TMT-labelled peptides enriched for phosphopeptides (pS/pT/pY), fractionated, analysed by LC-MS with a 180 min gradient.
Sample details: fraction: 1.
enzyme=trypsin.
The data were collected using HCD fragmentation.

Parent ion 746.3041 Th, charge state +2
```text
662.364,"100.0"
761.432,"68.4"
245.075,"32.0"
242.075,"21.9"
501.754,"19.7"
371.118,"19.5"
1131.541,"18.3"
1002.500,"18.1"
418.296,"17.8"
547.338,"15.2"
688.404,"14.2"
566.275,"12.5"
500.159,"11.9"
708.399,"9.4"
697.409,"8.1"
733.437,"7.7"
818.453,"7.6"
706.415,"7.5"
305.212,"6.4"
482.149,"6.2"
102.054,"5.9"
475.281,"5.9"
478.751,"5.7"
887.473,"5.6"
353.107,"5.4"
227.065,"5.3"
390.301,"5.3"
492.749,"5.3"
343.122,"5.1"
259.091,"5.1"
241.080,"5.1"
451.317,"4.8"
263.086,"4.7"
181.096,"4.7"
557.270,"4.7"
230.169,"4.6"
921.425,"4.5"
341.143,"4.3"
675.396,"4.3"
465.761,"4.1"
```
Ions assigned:
263.09 → y2
418.30 → b1
547.34 → b2
662.36 → b3
761.43 → b4
818.45 → b5
245.08 → y2-18
887.47 → b6-98
1002.50 → b7-98
1131.54 → b8-98
390.30 → a1
733.44 → a4
241.08 → EE-18 internal
259.09 → EE internal
102.05 → imm. E
305.21 → cleaved tag
Hits: {"[TMTpro]-IEDVGS[Phospho]DEED": "99%"}
Molecular formula: C51[13C]7H92N11[15N]2O30P | Theoretical neutral mass: 1490.5986 Da | Error: -3.3 ppm | Matched intensity: 62% | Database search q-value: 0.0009 | Observed mass: 1490.594 Da | Termini: one end was not made by the enzyme